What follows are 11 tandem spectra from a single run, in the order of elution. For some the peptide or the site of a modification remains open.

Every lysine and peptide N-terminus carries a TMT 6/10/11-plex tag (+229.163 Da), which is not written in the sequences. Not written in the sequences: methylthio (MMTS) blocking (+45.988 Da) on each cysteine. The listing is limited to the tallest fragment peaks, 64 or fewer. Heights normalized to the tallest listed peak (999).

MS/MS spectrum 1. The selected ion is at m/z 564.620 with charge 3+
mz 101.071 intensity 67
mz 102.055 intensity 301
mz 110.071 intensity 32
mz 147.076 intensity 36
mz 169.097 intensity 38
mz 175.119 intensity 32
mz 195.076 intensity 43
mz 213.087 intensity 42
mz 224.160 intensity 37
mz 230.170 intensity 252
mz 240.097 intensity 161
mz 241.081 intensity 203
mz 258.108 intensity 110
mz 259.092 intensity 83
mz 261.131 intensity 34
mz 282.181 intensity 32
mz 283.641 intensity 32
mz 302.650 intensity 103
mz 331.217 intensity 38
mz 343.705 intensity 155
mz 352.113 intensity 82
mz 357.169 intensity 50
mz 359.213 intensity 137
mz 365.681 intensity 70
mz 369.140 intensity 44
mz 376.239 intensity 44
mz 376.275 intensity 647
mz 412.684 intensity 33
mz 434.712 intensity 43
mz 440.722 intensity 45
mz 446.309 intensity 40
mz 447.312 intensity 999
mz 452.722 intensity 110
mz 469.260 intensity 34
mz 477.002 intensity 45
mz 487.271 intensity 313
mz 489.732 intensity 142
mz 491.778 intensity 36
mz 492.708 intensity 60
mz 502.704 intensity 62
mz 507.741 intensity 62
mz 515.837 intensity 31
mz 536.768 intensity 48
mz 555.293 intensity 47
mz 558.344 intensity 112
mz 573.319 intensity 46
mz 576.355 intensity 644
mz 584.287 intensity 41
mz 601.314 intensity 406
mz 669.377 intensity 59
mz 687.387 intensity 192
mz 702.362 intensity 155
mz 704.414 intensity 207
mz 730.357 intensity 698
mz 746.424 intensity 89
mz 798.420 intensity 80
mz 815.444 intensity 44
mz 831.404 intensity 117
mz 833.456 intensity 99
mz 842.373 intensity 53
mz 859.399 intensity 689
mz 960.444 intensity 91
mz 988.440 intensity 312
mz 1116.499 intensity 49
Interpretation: EQNEEEQEAK
Probability correct: 0.75
Annotated peaks: 376.275 y(1), 447.312 y(2), 224.160 y(2)++, 576.355 y(3), 704.414 y(4), 833.456 y(5), 359.213 b(1), 487.271 b(2), 601.314 b(3), 730.357 b(4), 859.399 b(5), 988.440 b(6), 1116.499 b(7), 558.344 y(3)-H2O, 687.387 y(4)-NH3, 343.705 y(4)-H2O++, 815.444 y(5)-H2O, 469.260 b(2)-H2O, 584.287 b(3)-NH3, 842.373 b(5)-NH3, 331.217 a(1), 573.319 a(3), 702.362 a(4), 831.404 a(5), 960.444 a(6), 240.097 int EQ-H2O, 241.081 int EE-H2O, 258.108 int EQ, 259.092 int EE, 101.071 Q immonium, 102.055 E immonium, 230.170 tag ion

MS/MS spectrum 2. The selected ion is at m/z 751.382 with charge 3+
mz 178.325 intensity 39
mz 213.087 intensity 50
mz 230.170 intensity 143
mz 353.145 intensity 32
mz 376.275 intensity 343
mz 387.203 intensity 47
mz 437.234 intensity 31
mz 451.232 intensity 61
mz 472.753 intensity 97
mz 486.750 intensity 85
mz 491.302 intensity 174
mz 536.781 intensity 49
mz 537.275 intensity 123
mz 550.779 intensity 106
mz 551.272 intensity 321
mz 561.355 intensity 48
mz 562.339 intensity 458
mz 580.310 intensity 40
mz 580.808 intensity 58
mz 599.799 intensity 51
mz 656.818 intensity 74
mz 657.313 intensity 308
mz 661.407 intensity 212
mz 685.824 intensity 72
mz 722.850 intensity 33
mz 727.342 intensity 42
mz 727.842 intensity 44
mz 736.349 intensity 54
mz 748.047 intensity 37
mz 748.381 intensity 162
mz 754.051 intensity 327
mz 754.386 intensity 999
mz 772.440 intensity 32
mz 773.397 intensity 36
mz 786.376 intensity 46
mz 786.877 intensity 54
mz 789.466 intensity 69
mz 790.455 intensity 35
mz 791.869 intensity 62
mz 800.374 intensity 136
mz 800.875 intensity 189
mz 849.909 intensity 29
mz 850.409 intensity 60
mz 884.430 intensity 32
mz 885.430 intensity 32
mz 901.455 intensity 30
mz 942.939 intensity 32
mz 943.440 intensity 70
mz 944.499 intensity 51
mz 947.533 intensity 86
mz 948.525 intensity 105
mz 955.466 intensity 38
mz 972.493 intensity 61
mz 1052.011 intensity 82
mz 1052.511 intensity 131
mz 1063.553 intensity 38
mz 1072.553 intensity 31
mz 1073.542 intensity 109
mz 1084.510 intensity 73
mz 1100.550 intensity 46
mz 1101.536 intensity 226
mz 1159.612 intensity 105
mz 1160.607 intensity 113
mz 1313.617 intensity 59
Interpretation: unknown

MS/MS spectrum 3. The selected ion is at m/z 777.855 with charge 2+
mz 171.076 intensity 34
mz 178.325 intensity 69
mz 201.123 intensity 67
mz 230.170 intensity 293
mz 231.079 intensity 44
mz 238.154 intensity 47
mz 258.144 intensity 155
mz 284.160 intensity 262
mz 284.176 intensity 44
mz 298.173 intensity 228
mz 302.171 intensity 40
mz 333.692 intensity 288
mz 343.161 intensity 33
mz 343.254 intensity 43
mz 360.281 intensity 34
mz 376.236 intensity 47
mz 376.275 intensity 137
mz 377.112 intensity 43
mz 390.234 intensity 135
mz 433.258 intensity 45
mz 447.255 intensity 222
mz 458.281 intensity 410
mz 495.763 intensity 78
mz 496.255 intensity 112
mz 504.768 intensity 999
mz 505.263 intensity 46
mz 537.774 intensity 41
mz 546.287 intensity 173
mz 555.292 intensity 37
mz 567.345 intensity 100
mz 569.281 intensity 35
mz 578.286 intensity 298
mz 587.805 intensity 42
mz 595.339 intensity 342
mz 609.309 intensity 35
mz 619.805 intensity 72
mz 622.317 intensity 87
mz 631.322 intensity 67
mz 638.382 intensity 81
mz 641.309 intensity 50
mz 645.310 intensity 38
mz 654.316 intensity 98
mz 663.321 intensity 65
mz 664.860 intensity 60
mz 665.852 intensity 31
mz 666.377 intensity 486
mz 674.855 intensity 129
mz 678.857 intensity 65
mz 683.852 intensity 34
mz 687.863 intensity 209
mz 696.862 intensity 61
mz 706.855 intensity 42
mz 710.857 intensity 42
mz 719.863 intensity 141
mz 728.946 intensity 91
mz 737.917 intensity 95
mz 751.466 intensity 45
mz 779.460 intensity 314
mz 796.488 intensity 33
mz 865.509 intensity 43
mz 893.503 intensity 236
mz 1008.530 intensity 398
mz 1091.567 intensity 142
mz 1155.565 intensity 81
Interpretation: LDHALNDM(+15.99)T(+79.97)SI
Probability correct: 0.75
Alternative assignments: LDHALNDM(+15.99)TS(+79.97)I [0.20]
The peaks do not settle the modification site.
Annotated peaks (top candidate): 343.254 b(1), 458.281 b(2), 595.339 b(3), 666.377 b(4), 779.460 b(5), 390.234 b(5)++, 893.503 b(6), 447.255 b(6)++, 1008.530 b(7), 504.768 b(7)++, 1155.565 b(8), 578.286 b(8)++, 201.123 y(2)-H2O, 302.171 y(3)-H3PO4, 495.763 b(7)-H2O++, 496.255 b(7)-NH3++, 1091.567 b(8)-CH4SO, 569.281 b(8)-H2O++, 619.805 b(9)-H3PO4++, 663.321 b(10)-H3PO4++, 567.345 a(3), 638.382 a(4), 751.466 a(5), 865.509 a(6), 343.161 int LND, 377.112 int NDM(+15.99), 230.170 tag ion

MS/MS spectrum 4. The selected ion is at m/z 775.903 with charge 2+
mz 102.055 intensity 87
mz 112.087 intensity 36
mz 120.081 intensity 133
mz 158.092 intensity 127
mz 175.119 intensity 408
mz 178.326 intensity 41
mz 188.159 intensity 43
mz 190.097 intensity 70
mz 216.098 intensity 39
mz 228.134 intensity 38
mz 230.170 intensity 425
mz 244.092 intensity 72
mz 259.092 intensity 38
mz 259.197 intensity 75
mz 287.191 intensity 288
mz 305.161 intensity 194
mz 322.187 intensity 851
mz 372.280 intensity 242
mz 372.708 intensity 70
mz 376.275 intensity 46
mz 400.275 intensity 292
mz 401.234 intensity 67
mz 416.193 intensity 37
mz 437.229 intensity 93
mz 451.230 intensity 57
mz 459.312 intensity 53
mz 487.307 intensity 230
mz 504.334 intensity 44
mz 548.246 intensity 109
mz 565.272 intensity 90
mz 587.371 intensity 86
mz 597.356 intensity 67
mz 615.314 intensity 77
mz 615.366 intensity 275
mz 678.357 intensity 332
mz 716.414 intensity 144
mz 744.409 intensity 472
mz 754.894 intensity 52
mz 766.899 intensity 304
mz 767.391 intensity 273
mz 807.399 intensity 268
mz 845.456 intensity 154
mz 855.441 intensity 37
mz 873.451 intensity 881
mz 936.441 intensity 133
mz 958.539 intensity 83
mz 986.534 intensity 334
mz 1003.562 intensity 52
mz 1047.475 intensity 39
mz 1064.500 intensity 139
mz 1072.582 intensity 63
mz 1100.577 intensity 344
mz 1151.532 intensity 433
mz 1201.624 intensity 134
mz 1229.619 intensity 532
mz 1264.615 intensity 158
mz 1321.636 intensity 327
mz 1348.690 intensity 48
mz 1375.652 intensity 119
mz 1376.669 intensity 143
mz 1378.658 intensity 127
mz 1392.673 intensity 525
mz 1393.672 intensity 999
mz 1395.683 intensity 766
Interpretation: GLSQEQ(+0.98)LNEFR
Probability correct: 0.99
PTMs: deamidation on Q6 | Elemental formula: C64[13C]4H108N17[15N]O23 | Matched intensity: 72% | Cleavages seen: 10 of 10
Annotated peaks: 175.119 y(1), 322.187 y(2), 451.230 y(3), 565.272 y(4), 678.357 y(5), 807.399 y(6), 936.441 y(7), 1064.500 y(8), 1151.532 y(9), 1264.615 y(10), 287.191 b(1), 400.275 b(2), 487.307 b(3), 615.366 b(4), 744.409 b(5), 873.451 b(6), 986.534 b(7), 1100.577 b(8), 1229.619 b(9), 158.092 y(1)-NH3, 305.161 y(2)-NH3, 548.246 y(4)-NH3, 1047.475 y(8)-NH3, 597.356 b(4)-H2O, 855.441 b(6)-H2O, 259.197 a(1), 372.280 a(2), 459.312 a(3), 587.371 a(4), 716.414 a(5), 845.456 a(6), 958.539 a(7), 1072.582 a(8), 1201.624 a(9), 766.899 p-H2O++, 767.391 p-NH3++, 216.098 int SQ, 228.134 int LN, 244.092 int NE, 259.092 int EQ(+0.98), 102.055 E immonium, 112.087 R-NH3 immonium, 120.081 F immonium, 230.170 tag ion

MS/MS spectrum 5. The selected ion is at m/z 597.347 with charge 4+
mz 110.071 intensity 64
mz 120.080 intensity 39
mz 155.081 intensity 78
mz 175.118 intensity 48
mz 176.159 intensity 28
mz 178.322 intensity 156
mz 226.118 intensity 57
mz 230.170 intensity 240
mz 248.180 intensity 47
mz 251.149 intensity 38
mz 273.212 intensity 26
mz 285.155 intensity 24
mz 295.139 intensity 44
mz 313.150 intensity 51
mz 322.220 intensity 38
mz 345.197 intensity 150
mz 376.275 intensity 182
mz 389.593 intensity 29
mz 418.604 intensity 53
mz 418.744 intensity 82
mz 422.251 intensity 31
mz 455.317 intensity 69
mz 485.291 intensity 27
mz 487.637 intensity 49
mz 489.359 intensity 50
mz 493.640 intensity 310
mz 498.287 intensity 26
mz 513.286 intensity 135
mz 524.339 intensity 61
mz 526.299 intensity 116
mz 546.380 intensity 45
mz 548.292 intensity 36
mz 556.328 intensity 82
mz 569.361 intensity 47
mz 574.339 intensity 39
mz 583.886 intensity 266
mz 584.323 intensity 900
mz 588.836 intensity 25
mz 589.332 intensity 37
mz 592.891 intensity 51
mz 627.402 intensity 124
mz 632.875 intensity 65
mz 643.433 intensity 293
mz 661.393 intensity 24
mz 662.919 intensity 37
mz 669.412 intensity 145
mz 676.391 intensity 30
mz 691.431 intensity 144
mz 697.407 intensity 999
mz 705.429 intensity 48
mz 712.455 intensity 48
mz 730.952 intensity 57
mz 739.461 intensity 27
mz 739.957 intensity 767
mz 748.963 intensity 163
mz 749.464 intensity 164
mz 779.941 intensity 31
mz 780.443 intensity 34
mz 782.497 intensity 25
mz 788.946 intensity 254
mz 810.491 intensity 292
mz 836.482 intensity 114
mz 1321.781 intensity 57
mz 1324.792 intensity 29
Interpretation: DPAALLPGASPKS(+79.97)PGLK
Probability correct: 0.95
PTMs: phosphorylation on S13 | Elemental formula: C97[13C]12H184N22[15N]3O31P | Matched intensity: 75% | Cleavages seen: 11 of 16
Annotated peaks: 376.275 y(1), 489.359 y(2), 546.380 y(3), 643.433 y(4), 322.220 y(4)++, 632.875 y(7)++, 422.251 y(7)+++, 676.391 y(8)++, 788.946 y(11)++, 526.299 y(11)+++, 345.197 b(1), 513.286 b(3), 584.323 b(4), 697.407 b(5), 810.491 b(6), 712.455 y(5)-H3PO4, 583.886 y(7)-H3PO4++, 627.402 y(8)-H3PO4++, 662.919 y(9)-H3PO4++, 691.431 y(10)-H3PO4++, 739.957 y(11)-H3PO4++, 779.941 y(11)-H2O++, 836.482 y(12)-H2O++, 485.291 a(3), 556.328 a(4), 669.412 a(5), 782.497 a(6), 155.081 int PG, 226.118 int PGA, 313.150 int PGAS, 455.317 int PK, 230.170 tag ion, 780.443 y(11)-H2O++ 13C

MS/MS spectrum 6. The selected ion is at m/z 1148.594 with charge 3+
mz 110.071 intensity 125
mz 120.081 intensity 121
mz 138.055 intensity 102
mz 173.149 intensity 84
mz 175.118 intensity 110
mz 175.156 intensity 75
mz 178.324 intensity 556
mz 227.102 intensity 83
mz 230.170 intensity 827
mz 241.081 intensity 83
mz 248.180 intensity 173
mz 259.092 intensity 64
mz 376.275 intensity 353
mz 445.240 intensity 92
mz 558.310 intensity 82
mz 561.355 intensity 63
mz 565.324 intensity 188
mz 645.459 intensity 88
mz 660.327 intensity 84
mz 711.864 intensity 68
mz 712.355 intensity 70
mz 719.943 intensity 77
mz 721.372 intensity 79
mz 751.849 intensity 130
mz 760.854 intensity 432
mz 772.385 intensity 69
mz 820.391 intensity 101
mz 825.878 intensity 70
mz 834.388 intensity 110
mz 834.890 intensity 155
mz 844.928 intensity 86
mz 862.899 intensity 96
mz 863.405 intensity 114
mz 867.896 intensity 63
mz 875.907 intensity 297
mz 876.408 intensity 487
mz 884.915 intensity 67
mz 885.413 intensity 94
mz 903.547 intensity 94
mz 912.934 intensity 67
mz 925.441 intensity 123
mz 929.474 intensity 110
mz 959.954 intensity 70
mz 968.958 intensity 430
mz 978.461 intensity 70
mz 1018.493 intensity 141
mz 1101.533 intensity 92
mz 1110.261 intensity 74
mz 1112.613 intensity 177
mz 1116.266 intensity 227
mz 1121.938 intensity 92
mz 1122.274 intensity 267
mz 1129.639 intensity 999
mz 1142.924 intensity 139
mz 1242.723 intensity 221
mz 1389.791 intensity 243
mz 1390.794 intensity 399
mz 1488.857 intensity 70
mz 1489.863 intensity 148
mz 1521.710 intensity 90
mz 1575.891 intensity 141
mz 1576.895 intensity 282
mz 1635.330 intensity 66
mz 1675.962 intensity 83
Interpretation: NKYGS(+79.97)ETSDFTVSVFIPEEELRK via the M+1 peak
Probability correct: 0.35
Alternative assignments: NKY(+79.97)GSETSDFTVSVFIPEEELRK via the M+1 peak [0.30]; NKYGSETS(+79.97)DFTVSVFIPEEELRK via the M+1 peak [0.20]; NKYGSET(+79.97)SDFTVSVFIPEEELRK via the M+1 peak [0.10]
The peaks do not settle the modification site.
Annotated peaks (top candidate): 376.275 y(1), 645.459 y(3), 903.547 y(5), 1129.639 y(7), 565.324 y(7)++, 1242.723 y(8), 1389.791 y(9), 1488.857 y(10), 1575.891 y(11), 760.854 b(9)++, 834.388 b(10)++, 884.915 b(11)++, 1112.613 y(7)-NH3, 711.864 b(9)-H3PO4++, 751.849 b(9)-H2O++, 825.878 b(10)-NH3++, 875.907 b(11)-H2O++, 925.441 b(12)-H2O++, 968.958 b(13)-H2O++, 1018.493 b(14)-H2O++, 227.102 int PE, 241.081 int EE-H2O, 259.092 int EE, 120.081 F immonium, 230.170 tag ion, 834.890 b(10)++ 13C, 876.408 b(11)-H2O++ 13C, 885.413 b(11)++ 13C, 1390.794 y(9) 13C, 1489.863 y(10) 13C, 1576.895 y(11) 13C

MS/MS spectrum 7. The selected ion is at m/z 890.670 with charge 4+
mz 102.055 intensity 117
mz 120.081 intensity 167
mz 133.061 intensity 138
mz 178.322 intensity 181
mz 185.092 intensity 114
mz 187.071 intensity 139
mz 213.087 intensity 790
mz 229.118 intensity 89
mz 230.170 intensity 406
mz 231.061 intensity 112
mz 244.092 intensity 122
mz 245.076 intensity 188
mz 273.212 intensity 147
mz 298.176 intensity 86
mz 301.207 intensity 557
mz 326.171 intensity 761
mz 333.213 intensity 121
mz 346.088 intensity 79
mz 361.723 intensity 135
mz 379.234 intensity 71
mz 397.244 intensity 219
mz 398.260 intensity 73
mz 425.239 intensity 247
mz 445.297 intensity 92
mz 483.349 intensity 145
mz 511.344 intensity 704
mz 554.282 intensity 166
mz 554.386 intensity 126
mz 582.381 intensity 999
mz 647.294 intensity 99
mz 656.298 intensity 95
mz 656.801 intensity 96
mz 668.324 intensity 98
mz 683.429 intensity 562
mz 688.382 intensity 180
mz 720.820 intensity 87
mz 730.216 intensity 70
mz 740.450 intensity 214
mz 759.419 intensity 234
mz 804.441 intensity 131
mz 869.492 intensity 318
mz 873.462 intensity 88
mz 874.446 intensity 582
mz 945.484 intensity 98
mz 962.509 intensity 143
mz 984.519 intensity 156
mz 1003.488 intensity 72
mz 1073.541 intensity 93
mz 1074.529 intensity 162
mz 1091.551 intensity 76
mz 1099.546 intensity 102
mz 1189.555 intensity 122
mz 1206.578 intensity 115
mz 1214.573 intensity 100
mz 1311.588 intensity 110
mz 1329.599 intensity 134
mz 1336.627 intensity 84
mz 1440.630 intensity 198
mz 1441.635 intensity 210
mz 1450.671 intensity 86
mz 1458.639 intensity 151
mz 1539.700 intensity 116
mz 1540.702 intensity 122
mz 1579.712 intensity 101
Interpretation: no peptide assigned

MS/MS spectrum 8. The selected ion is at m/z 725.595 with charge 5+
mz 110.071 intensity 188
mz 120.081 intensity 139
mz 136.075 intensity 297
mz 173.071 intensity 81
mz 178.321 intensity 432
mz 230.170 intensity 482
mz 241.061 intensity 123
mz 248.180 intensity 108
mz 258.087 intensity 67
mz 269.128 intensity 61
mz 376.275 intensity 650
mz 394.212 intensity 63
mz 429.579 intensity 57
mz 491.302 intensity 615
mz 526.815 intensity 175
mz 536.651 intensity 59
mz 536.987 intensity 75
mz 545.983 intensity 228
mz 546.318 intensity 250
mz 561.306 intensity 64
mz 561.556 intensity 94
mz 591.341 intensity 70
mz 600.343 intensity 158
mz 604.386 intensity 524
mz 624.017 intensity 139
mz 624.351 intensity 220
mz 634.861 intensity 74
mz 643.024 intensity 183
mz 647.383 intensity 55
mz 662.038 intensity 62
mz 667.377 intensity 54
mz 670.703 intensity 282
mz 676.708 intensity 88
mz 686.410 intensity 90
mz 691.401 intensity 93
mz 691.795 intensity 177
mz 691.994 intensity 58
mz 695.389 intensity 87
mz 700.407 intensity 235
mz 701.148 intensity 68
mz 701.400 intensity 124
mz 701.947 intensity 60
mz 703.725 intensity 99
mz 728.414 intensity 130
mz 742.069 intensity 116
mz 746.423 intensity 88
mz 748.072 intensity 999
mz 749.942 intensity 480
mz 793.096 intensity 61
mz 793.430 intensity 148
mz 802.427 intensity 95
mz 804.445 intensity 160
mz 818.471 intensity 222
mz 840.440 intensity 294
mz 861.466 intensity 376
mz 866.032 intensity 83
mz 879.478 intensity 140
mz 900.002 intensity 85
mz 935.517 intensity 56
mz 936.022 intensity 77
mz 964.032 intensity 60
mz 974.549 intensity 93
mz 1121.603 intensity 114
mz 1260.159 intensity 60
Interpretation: KQEAHFSLVHYAGTVDYNIMGWLEK
Probability correct: 0.98
PTMs: only the fixed ones | Elemental formula: C159[13C]12H258N37[15N]3O44S | Matched intensity: 54% | Cleavages seen: 13 of 24
Annotated peaks: 376.275 y(1), 526.815 b(5)++, 429.579 b(7)+++, 700.407 b(8)++, 749.942 b(9)++, 818.471 b(10)++, 545.983 b(10)+++, 900.002 b(11)++, 935.517 b(12)++, 624.017 b(12)+++, 964.032 b(13)++, 643.024 b(13)+++, 676.708 b(14)+++, 1121.603 b(16)++, 748.072 b(16)+++, 802.427 b(17)+++, 1260.159 b(18)++, 840.440 b(18)+++, 591.341 b(6)-H2O++, 634.861 b(7)-H2O++, 691.401 b(8)-H2O++, 110.071 H immonium, 120.081 F immonium, 136.075 Y immonium, 230.170 tag ion, 546.318 b(10)+++ 13C, 624.351 b(12)+++ 13C, 936.022 b(12)++ 13C

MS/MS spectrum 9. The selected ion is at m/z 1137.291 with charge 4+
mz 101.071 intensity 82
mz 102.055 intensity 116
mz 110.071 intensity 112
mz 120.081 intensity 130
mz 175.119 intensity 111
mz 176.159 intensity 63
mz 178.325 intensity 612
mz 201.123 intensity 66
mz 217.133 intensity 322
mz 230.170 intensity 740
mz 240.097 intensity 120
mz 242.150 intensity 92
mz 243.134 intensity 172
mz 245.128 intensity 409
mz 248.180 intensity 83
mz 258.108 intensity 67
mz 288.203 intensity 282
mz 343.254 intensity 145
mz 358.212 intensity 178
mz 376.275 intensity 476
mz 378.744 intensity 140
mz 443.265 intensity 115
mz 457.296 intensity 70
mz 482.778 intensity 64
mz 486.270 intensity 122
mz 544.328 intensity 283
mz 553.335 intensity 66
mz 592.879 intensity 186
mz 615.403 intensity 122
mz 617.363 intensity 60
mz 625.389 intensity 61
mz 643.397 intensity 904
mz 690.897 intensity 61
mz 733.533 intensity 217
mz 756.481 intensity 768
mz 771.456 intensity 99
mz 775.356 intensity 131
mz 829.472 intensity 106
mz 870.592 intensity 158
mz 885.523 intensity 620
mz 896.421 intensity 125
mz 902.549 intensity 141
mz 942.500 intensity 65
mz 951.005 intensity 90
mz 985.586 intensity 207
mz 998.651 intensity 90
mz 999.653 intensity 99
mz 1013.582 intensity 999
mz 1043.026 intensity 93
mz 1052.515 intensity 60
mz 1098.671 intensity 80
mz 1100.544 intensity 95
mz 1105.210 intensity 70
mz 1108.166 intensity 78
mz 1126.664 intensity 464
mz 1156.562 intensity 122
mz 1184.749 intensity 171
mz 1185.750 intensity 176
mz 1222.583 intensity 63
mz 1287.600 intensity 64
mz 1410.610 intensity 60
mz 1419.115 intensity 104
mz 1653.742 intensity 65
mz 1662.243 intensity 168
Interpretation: LGGSVLEQIPFLQNCEDEDS(+79.97)DEDDELDSVQHKK via the M+1 peak
Probability correct: 0.80
Alternative assignments: LGGSVLEQIPFLQN(+0.98)CEDEDS(+79.97)DEDDELDSVQHKK [0.15]
A deamidated peptide is hard to tell from a heavier isotope of the unmodified one.
Annotated peaks (top candidate): 376.275 y(1), 733.533 y(2), 870.592 y(3), 998.651 y(4), 1184.749 y(6), 592.879 y(6)++, 771.456 y(9)++, 951.005 y(12)++, 343.254 b(1), 457.296 b(3), 544.328 b(4), 643.397 b(5), 756.481 b(6), 885.523 b(7), 1013.582 b(8), 1126.664 b(9), 1043.026 y(14)-H3PO4++, 1100.544 y(15)-H3PO4++, 1222.583 y(17)-H3PO4++, 625.389 b(5)-H2O, 615.403 a(5), 985.586 a(8), 1098.671 a(9), 217.133 int PF-CO, 240.097 int EQ-H2O, 242.150 int QI, 243.134 int LE, 245.128 int PF, 258.108 int EQ, 358.212 int IPF, 486.270 int QIPF, 101.071 Q immonium, 102.055 E immonium, 110.071 H immonium, 120.081 F immonium, 230.170 tag ion, 999.653 y(4) 13C, 1185.750 y(6) 13C

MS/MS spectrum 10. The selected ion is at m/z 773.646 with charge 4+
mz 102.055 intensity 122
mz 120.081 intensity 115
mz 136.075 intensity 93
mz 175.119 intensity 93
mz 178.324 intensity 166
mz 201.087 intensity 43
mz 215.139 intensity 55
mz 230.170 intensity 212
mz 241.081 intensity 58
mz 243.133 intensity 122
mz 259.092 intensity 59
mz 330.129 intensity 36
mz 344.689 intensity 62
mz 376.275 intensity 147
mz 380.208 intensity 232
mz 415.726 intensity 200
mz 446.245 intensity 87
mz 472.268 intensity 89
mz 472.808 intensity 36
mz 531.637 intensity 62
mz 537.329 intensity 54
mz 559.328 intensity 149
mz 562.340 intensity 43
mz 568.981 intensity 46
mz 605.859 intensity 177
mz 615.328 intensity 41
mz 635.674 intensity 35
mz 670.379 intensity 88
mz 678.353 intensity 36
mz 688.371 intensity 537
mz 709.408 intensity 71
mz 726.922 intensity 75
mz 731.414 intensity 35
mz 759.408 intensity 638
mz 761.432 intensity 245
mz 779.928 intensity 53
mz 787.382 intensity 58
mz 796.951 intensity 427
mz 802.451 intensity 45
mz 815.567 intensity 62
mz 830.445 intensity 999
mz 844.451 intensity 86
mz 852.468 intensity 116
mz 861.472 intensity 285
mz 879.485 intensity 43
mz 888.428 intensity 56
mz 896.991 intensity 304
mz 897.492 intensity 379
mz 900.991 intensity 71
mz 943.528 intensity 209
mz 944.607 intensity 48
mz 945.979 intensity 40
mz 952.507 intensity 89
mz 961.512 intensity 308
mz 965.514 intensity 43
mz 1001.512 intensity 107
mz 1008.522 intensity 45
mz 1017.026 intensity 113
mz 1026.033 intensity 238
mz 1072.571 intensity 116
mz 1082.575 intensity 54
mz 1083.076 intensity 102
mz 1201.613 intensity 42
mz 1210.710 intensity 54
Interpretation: SELQ(+0.98)AALEEAEAS(+79.97)LEHEEGKILR
Probability correct: 0.90
PTMs: deamidation on Q4 and phosphorylation on S13 | Elemental formula: C124[13C]8H218N31[15N]2O49P | Matched intensity: 74% | Cleavages seen: 15 of 22
Annotated peaks: 175.119 y(1), 815.567 y(5), 944.607 y(6), 472.808 y(6)++, 537.329 y(7)++, 1210.710 y(8), 605.859 y(8)++, 670.379 y(9)++, 726.922 y(10)++, 945.979 y(14)++, 446.245 b(2), 559.328 b(3), 688.371 b(4), 759.408 b(5), 830.445 b(6), 943.528 b(7), 1072.571 b(8), 1201.613 b(9), 761.432 y(11)-H3PO4++, 796.951 y(12)-H3PO4++, 861.472 y(13)-H3PO4++, 896.991 y(14)-H3PO4++, 961.512 y(15)-H3PO4++, 1026.033 y(16)-H3PO4++, 1082.575 y(17)-H3PO4++, 731.414 a(5), 802.451 a(6), 201.087 int Q(+0.98)A, 215.139 int EL-CO, 241.081 int EE-H2O, 243.133 int EL, 259.092 int EE, 330.129 int EEA, 102.055 E immonium, 230.170 tag ion, 897.492 y(14)-H3PO4++ 13C, 1083.076 y(17)-H3PO4++ 13C

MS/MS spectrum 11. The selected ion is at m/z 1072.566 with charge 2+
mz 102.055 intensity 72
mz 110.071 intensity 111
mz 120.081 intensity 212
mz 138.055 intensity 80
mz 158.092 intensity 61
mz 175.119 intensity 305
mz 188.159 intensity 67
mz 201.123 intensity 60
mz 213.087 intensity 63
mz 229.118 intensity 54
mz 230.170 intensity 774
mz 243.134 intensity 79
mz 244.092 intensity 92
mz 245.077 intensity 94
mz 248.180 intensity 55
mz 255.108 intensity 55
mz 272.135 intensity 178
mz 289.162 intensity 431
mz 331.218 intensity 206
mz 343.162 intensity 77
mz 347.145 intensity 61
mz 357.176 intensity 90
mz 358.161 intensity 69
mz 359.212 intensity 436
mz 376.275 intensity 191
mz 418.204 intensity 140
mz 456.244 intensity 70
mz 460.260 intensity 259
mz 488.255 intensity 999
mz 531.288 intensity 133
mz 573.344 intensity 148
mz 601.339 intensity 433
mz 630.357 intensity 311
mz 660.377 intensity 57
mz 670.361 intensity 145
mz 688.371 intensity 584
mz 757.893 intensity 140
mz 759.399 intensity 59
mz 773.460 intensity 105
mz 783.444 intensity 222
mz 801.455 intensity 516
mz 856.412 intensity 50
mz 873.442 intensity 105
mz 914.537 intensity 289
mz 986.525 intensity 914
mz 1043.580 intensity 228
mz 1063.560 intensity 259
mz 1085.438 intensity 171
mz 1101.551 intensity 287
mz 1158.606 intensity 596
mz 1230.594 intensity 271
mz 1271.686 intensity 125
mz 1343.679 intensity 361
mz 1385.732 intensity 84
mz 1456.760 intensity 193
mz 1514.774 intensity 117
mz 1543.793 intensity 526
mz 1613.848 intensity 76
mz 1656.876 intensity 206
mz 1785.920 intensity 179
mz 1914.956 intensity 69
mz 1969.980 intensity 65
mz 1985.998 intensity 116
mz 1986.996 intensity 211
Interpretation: EEISLLEDLNQ(+0.98)VIENR
Probability correct: 0.99
PTMs: deamidation on Q11 | Elemental formula: C89[13C]4H155N22[15N]O34 | Matched intensity: 88% | Cleavages seen: 15 of 15
Annotated peaks: 175.119 y(1), 289.162 y(2), 418.204 y(3), 531.288 y(4), 630.357 y(5), 759.399 y(6), 873.442 y(7), 986.525 y(8), 1101.551 y(9), 1230.594 y(10), 1343.679 y(11), 1456.760 y(12), 1543.793 y(13), 1656.876 y(14), 1785.920 y(15), 359.212 b(1), 488.255 b(2), 601.339 b(3), 688.371 b(4), 801.455 b(5), 914.537 b(6), 1043.580 b(7), 1158.606 b(8), 1271.686 b(9), 1385.732 b(10), 1514.774 b(11), 1613.848 b(12), 158.092 y(1)-NH3, 272.135 y(2)-NH3, 856.412 y(7)-NH3, 670.361 b(4)-H2O, 783.444 b(5)-H2O, 331.218 a(1), 460.260 a(2), 573.344 a(3), 660.377 a(4), 773.460 a(5), 1063.560 p-H2O++, 201.123 int IS, 229.118 int DL, 243.134 int EI, 244.092 int NQ(+0.98), 245.077 int ED, 343.162 int DLN, 357.176 int LNQ(+0.98), 358.161 int LED, 456.244 int LNQ(+0.98)V, 102.055 E immonium, 230.170 tag ion

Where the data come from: Source species: Mus musculus. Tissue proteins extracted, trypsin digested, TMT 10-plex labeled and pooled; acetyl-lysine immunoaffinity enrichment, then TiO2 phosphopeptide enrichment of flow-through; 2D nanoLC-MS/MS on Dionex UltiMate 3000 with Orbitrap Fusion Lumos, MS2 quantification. Recorded for this sample: strain: C57BL/6J; material: quadriceps muscle; extract: TiO2 phosphopeptide enrichment (acetyl-lysine flow-through); sex: female; mixed groups: young, aged, aged + Corylin, pooled reference. The sample was digested using trypsin. Spectrometer: Orbitrap Fusion Lumos.